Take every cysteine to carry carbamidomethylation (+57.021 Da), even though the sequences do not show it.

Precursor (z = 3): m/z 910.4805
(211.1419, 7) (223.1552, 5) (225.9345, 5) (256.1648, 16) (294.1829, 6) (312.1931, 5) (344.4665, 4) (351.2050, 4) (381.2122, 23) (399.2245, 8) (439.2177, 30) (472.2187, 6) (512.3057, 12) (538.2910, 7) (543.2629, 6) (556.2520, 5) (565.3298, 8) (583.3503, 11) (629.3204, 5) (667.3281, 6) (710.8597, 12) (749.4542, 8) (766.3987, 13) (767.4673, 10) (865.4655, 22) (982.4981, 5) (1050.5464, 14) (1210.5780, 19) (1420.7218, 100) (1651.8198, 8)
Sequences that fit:
* AIAPSLTLPTICAPICNAVVEVYEK (high)
Share of listed intensity explained: 80%
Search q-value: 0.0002
Source protein: Uncharacterized protein (NVIE_026590, A0A060HNA2)
Taxon: Nitrososphaera viennensis
Measured neutral mass: 2728.420 Da
Peak identities: 439.2177: y3, 538.2910: y4, 667.3281: y5, 766.3987: y6, 865.4655: y7, 1050.5464: y9, 1210.5780: y10, 1420.7218: y12, 710.8597: y12++, 256.1648: b3, 767.4673: b8, 749.4542: b8-H2O, 211.1419: internal-LP, 294.1829: internal-TLP-H2O, 312.1931: internal-TLP, 399.2245: internal-PSLT, 472.2187: internal-PTIC, 512.3057: internal-PSLTL, 543.2629: internal-PTICA, 556.2520: internal-PICNA

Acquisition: Sample organism: Nitrososphaera viennensis EN76. The sample: strain: EN76; material: cells; treatment: copper limitation (TETA chelator); time: 13 days; extract: TRIzol protein extract. Protease for the digest: trypsin. MS instrument: Q Exactive Plus. These are deconvoluted peaks, so an ion of higher charge, the precursor included, can appear at its 1+ m/z.